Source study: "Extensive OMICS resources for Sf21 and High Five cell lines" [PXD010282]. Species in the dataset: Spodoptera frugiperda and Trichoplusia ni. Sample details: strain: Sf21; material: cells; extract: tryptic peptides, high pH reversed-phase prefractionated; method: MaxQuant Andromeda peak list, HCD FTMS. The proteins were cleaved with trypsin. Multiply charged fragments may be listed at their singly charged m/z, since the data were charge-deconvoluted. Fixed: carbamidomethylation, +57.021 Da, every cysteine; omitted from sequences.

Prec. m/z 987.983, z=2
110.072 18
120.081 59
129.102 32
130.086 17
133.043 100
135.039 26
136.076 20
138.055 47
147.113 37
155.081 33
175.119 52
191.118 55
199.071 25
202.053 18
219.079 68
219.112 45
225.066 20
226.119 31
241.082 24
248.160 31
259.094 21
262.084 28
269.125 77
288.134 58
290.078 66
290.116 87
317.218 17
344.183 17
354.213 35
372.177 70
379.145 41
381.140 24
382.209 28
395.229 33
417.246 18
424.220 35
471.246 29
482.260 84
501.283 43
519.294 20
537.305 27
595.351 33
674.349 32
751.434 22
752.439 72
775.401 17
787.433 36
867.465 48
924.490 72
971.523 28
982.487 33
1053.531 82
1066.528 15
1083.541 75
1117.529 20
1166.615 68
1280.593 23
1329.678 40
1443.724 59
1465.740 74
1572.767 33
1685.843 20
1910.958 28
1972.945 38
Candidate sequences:
1. AM[+15.9949]ALENYIEHLQELER 99%
Chemical formula: C85H135N23O29S; Calculated monoisotopic mass: 1973.9517 Da; Intensity explained: 32%; Stretches of unproven order: A1-M2, Q12-E13, L14-E15
Labelled peaks: immonium H = 110.07, immonium Y = 136.08, b2-CH4SO = 155.08, y1 = 175.12, b2 = 219.08, b3-CH4SO = 226.12, b3 = 290.12, internal ELE = 372.18, y3 = 417.25, y5 = 674.35, y6 = 787.43, y7 = 924.49, y8 = 1053.53, y9 = 1166.62, y10 = 1329.68, y11 = 1443.72, y12 = 1572.77, y13 = 1685.84